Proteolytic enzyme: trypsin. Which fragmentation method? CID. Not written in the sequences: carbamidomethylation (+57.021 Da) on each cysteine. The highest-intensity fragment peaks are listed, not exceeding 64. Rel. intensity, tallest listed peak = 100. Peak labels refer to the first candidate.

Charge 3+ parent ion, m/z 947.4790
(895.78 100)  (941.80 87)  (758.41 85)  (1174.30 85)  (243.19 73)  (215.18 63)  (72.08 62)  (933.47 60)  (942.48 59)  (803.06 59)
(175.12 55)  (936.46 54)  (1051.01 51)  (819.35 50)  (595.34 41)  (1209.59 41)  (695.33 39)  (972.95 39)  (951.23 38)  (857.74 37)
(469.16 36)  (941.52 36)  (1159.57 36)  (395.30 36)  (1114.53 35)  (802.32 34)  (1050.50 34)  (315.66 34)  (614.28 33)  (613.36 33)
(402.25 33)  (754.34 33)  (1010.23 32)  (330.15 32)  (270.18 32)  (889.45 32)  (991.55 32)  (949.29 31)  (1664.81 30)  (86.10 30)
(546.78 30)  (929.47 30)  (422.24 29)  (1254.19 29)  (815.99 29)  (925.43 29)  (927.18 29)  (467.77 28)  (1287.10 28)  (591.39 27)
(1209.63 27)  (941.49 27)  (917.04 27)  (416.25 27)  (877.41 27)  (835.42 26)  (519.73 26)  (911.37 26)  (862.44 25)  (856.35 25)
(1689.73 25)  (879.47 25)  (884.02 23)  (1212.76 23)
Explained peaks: 175.12 = y_1, 754.34 = y_6, 519.73 = y_8 2+, 819.35 = y_13 2+, 925.43 = y_15 2+, 1050.50 = y_17 2+, 1114.53 = y_18 2+, 857.74 = y_21 3+, 270.18 = b_2, 613.36 = b_5, 991.55 = b_8, 972.95 = y_16-H2O 2+, 595.34 = b_5-H2O, 941.80 = p-NH3 3+, 72.08 = Imm-V, 86.10 = Imm-L/I, 1051.01 = y_17 2+ 13C
What it could be:
1) [Carbamyl]-IIETLQHIVLNNQQDFHDDVSYR 0.40